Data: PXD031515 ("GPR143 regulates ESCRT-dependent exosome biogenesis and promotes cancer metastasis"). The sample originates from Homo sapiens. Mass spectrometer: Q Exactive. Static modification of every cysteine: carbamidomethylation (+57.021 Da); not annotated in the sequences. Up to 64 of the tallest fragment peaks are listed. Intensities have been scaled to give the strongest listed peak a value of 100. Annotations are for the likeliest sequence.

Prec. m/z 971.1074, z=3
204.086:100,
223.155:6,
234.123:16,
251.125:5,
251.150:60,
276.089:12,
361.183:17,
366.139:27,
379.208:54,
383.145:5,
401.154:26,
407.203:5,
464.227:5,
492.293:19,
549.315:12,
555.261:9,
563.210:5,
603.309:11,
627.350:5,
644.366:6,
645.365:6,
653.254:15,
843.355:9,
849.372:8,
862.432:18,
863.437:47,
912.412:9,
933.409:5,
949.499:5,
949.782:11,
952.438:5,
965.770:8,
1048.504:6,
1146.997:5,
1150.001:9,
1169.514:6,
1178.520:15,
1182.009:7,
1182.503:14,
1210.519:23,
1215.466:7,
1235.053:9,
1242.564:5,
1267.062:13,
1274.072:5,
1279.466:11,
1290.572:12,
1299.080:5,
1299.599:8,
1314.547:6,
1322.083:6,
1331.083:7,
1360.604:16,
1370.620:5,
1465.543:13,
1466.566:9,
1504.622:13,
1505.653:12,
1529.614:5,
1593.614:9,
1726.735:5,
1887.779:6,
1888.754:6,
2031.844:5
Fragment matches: y3 = 361.183 | y5 = 555.261 | y7 = 843.355 | y10 = 1279.466 | y12 = 1465.543 | y13 = 1593.614 | y20^2 = 1182.009 | y21^2 = 1210.519 | y22^2 = 1267.062 | y23^2 = 1331.083 | y24^3 = 933.409 | b2 = 251.150 | b3 = 379.208 | b4 = 492.293 | b5 = 549.315 | b9 = 949.499 | b11^2 = 603.309 | y10-CH4SO = 1215.466 | y11-CH4SO = 1314.547 | y13-CH4SO = 1529.614 | y20-CH4SO^2 = 1150.001 | y21-CH4SO^2 = 1178.520 | y22-CH4SO^2 = 1235.053 | y23-CH4SO^2 = 1299.080 | y23-H2O^2 = 1322.083 | b24-NH3^2 = 1360.604 | a2 = 223.155 | prec-CH4SO^3 = 949.782 | y20^2 isotope = 1182.503 | y23-CH4SO^2 isotope = 1299.599 | y12 isotope = 1466.566
Rank 1: IHQIGPGM(+15.99)VQQIQSVCM(+15.99)ECQGHGER, 0.99
Mods: oxidation on M8 and oxidation on M17
Calculated mass: 2910.2993 Da
Precursor mass error: +0.4 ppm
Source protein: DnaJ homolog subfamily A member 1 (DNAJA1, P31689)
Measured neutral mass: 2910.300 Da